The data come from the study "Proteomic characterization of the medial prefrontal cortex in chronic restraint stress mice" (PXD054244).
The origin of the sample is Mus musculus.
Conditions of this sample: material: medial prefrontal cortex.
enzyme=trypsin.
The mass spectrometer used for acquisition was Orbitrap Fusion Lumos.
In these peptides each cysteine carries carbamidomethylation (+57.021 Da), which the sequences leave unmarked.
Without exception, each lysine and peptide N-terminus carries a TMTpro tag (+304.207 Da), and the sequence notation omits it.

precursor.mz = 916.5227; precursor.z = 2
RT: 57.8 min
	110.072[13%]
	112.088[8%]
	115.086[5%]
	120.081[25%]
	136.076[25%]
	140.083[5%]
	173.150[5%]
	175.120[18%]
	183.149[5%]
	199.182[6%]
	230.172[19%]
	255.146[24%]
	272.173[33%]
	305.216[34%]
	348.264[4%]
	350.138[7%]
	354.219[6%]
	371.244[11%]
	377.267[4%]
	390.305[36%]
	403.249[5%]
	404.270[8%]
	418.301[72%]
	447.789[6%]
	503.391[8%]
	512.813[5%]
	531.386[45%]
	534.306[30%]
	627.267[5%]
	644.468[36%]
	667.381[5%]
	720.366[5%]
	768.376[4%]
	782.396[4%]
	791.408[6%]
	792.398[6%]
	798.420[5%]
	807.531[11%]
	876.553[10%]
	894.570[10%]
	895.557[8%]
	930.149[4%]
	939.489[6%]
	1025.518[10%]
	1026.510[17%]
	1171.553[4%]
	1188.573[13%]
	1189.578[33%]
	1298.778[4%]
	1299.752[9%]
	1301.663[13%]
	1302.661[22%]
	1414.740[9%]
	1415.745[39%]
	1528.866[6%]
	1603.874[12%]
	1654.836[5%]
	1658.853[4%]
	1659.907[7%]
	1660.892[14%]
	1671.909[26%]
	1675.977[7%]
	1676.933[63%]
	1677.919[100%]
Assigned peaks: 175.120 y1 +R, 272.173 y2 +P, 371.244 y3 +V, 534.306 y4 +Y, 720.366 y6 +GE, 791.408 y7 +A, 1025.518 y9 +SF, 1188.573 y10 +Y, 1301.663 y11 +I, 1414.740 y12 +L, 418.301 b1 +L, 531.386 b2 +L, 644.468 b3 +I, 807.531 b4 +Y, 894.570 b5 +S, 255.146 y2-NH3, 354.219 y3-NH3, 1171.553 y10-NH3, 876.553 b5-H2O, 390.305 a1, 503.391 a2, 350.138 internal GEY, 112.088 imm(R-NH3), 120.081 imm(F), 136.076 imm(Y), 305.216 whole tag
Proposed peptide: LLIYSFAGEYVPR
P(correct): 99%
Also possible: none
Explained intensity: 50%
Bonds covered: 11 of 12
Protein: Tyrosine-protein phosphatase non-receptor type substrate 1 (Sirpa, P97797)
Position in protein: 77-89